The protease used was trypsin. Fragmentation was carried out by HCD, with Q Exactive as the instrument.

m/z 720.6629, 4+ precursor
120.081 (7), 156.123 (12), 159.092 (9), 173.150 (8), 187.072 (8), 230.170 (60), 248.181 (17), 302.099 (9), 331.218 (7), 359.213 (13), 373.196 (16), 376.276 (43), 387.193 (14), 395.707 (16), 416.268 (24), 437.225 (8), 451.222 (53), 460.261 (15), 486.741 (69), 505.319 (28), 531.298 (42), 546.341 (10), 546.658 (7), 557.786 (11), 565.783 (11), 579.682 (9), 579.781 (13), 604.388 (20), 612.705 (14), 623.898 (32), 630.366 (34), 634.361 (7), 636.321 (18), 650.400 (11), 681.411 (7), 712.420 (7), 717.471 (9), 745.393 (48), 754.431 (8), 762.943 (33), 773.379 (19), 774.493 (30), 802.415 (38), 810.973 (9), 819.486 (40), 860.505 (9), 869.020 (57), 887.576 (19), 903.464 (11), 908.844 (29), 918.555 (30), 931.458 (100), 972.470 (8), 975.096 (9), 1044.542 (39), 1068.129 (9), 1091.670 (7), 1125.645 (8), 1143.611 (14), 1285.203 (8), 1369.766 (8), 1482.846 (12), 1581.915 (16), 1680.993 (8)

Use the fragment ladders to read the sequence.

The precursor ion (m/z 720.6629, charge 4+) has a neutral mass of 2878.622 Da.

Reading the y ions from the C-terminus, with water plus a proton (19.018) as the start:
y1 376.276: +357.258 = K(+229.16)
y2 505.319: +129.043 = E
y3 634.361: +129.042 = E
Subtracting the last y ion from MH+: 2245.27 = residues not identified by this step

b ladder as read from the N-terminus, with a proton (1.007) as the base:
b1 359.213: +358.206 = E with the terminal +229.16
b2 460.261: +101.048 = T
b3 531.298: +71.037 = A
b4 630.366: +99.068 = V
b5 745.393: +115.027 = D
b6 802.415: +57.022 = G
b7 931.458: +129.043 = E
b8 1044.542: +113.084 = L/I
b9 1143.611: +99.069 = V

Given the precursor mass, the b ion at 1143.611 and the y ion at 634.361 break bonds that are 1102.67 apart: residues not identified by this step

Reading, N- to C-terminus: [TMT6plex]-ETAVDGELV<1102.67>EEK[TMT6plex] (unresolved stretches are given as masses). L is written for L/I.

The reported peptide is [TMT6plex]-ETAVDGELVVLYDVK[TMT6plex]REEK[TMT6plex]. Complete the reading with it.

1102.67: VLYDVK[TMT6plex]R, 1102.670 by calculation
Total: 2878.626 Da calculated, 2878.622 Da from the precursor.

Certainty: firm
Assigned peaks: y1 (376.276), y2 (505.319), y3 (634.361), y6++ (623.898), y6+++ (416.268), y7++ (681.411), y8++ (762.943), y9++ (819.486), y9+++ (546.658), y10++ (869.020), y10+++ (579.682), y11++ (918.555), y11+++ (612.705), y12++ (975.096), y12+++ (650.400), y14++ (1068.129), y14+++ (712.420), y15++ (1125.645), b1 (359.213), b2 (460.261), b3 (531.298), b4 (630.366), b5 (745.393), b6 (802.415), b7 (931.458), b8 (1044.542), b9 (1143.611), y8-NH3++ (754.431), y9-NH3++ (810.973), y10-NH3++ (860.505), a1 (331.218), a7 (903.464), internal-GE (187.072), internal-DGE (302.099), intact tag (230.170)
Likely interfering peptide: [TMT6plex]-YGEGHQAWIIGIVEK[TMT6plex], 3+, precursor 720.07. Ions: y3 (604.388), b4 (636.321), y4 (717.471), b5 (773.379), y5 (774.493), y6 (887.576), b7 (972.470)